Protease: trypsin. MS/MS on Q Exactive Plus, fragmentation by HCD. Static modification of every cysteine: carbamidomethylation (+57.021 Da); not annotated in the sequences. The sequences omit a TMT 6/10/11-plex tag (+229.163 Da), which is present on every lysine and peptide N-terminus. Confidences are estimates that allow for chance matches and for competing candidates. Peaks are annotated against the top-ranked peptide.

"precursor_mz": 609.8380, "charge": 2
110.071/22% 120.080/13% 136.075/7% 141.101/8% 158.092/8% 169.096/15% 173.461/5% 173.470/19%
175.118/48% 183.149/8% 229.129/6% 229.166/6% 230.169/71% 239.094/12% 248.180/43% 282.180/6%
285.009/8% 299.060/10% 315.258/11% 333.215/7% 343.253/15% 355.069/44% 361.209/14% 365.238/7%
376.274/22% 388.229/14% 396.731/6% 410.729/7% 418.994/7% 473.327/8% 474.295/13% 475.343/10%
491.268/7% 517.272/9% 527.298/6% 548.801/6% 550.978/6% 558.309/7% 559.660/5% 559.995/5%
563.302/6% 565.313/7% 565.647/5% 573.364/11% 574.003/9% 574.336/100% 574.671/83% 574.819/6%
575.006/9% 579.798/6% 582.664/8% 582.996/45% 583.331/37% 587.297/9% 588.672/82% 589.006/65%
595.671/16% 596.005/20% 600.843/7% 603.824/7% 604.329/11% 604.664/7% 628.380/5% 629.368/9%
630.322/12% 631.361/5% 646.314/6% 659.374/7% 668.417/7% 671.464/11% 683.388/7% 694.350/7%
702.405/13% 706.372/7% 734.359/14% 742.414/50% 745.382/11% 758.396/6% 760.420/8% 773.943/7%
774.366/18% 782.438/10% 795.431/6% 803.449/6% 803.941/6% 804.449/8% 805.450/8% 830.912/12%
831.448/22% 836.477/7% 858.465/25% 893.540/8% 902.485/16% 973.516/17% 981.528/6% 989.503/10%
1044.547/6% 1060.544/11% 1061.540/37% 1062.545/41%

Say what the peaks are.
y(1) 175.118, y(4) 388.229, y(5) 517.272, y(6) 646.314, y(7) 745.382, y(8) 858.465, b(1) 361.209, b(2) 474.295, b(3) 573.364, b(4) 702.405, b(5) 831.448, b(6) 902.485, b(7) 973.516, b(8) 1044.547, y(1)-NH3 158.092, y(2)-NH3 229.129, a(1) 333.215, a(5) 803.449, whole tag 230.169

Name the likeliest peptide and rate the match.
MLVEEAAAR (99%)